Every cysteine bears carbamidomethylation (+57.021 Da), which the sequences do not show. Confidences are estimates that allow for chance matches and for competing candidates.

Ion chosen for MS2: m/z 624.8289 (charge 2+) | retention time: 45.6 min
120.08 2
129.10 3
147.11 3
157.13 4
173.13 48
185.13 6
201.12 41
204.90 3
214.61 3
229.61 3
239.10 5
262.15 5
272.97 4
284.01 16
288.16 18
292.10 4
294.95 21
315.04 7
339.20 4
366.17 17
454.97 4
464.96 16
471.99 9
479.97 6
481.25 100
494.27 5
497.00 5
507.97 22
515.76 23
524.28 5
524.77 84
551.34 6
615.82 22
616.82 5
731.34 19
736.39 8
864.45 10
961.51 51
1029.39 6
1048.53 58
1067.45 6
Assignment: SLSPQELQ(deam)AFK (high)
Modified residues: deamidation on Q8 | Theoretical neutral mass: 1247.6398 Da | Matched intensity: 69% | Cleavages seen: 6 of 10 | Observed mass: 1247.643 Da | Order taken from the database: S1-L2, E6-L7, Q8-F10
Interpreted peaks: immonium F = 120.08, y1-H2O+ = 129.10, y1+ = 147.11, a2+ = 173.13, b2+ = 201.12, b3+ = 288.16, y8++ = 481.25, y4+ = 494.27, y9-H2O++ = 515.76, y9++ = 524.77, p-H2O++ = 615.82, y6+ = 736.39, y7+ = 864.45, y8+ = 961.51, y9+ = 1048.53

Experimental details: Sample: Homo sapiens. The proteins had been digested by trypsin. The data were collected using HCD fragmentation.